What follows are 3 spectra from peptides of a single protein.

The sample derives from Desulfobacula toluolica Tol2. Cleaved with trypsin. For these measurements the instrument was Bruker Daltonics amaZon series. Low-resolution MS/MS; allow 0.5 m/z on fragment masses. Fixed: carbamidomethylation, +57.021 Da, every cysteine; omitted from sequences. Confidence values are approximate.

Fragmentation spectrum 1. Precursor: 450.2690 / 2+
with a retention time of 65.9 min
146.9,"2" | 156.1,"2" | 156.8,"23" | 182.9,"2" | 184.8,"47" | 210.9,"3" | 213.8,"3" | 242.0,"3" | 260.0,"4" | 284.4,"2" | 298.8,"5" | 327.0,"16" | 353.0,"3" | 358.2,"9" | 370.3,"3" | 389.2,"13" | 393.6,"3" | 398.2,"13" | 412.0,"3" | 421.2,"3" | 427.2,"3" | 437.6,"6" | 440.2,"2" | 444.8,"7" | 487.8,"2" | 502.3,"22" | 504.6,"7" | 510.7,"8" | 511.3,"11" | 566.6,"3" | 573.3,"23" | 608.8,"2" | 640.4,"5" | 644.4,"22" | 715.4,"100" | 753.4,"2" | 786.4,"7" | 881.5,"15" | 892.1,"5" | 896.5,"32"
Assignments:
b4	327.0
y7^2	358.2
a5	370.3
y3	389.2
y8^2	393.6
b5	398.2
y4	502.3
b6	511.3
y5	573.3
b7	640.4
y6	644.4
y7	715.4
b8	753.4
y8	786.4
Best candidate: LAAAALELK
Confidence in the match: 0.99

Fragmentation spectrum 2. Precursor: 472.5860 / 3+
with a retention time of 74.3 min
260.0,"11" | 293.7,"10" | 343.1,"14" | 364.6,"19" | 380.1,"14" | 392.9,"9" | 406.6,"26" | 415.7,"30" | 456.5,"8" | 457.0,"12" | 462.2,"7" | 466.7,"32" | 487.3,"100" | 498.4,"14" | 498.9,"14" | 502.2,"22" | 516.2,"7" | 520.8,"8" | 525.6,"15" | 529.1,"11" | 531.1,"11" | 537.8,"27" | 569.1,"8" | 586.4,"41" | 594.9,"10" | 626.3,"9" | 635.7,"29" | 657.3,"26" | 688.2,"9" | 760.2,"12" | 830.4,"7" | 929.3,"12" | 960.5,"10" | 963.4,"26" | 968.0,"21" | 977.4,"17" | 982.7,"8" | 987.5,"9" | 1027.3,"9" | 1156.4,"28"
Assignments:
y2	260.0
y5^2	293.7
y7^2	364.6
b7^2	380.1
b8-18^2	406.6
b8^2	415.7
parent-18^3	466.7
y4	487.3
b10^2	529.1
y5	586.4
b12-18^2	626.3
b12^2	635.7
y6	657.3
b6	688.2
b8	830.4
b9	929.3
b11	1156.4
Best candidate: DLKDTDAAVQVLK
Confidence in the match: 0.99

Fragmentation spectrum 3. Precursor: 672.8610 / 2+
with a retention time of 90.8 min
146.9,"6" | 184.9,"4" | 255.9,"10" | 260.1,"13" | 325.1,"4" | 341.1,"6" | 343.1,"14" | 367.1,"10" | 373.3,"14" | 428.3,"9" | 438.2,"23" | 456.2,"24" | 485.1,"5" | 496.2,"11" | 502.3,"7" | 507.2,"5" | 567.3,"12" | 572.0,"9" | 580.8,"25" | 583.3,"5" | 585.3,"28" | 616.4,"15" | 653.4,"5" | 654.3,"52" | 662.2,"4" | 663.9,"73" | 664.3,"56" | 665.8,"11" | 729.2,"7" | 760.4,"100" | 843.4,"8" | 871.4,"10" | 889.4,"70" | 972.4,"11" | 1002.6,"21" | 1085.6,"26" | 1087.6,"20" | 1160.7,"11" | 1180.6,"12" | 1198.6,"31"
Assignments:
y1	146.9
b2	184.9
y2	260.1
b4-18	325.1
b4	343.1
y3	373.3
a5	428.3
b5-18	438.2
b5	456.2
y4	502.3
b6-18	567.3
y11^2	580.8
b6	585.3
y5	616.4
b7-18	654.3
parent-18^2	663.9
b8	729.2
y7	760.4
b9	843.4
y8-18	871.4
y8	889.4
b10	972.4
y9	1002.6
b11	1085.6
y11	1160.7
b12-18	1180.6
b12	1198.6
Best candidate: ALASLESGNELLK
Confidence in the match: 0.99

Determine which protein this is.
Conserved uncharacterized protein (TOL2_C21810, K0NNK0).

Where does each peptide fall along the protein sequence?
LAAAALELK (91-99), ALASLESGNELLK (213-225), DLKDTDAAVQVLK (301-313).

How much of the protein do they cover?
5% coverage, from 35 of 639 residues.